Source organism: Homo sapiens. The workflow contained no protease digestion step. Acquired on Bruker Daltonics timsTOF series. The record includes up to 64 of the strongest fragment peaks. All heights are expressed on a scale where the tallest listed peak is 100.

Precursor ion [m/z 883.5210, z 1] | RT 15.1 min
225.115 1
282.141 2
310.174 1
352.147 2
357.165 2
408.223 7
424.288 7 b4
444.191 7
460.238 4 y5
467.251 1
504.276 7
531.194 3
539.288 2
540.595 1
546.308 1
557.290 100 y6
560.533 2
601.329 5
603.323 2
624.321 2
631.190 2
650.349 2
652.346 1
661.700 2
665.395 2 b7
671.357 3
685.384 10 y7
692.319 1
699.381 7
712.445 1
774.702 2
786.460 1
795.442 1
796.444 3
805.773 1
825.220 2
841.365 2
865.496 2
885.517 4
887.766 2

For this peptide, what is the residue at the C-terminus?
L/I = leucine or isoleucine.

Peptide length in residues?
The peptide has 9 residues.

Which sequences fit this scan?
1. VVKPPGSSL [very strong]

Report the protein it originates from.
Ubiquitin carboxyl-terminal hydrolase BAP1 (BAP1, Q92560), residues 335 to 343.

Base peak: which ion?
The identity of the m/z 557.290 peak is y6: the last 6 residues (PPGSSL), charge 1+.

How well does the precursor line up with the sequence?
m/z calculated: 883.5247. Resulting error: -4.2 ppm.

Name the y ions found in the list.
y5, y6 and y7.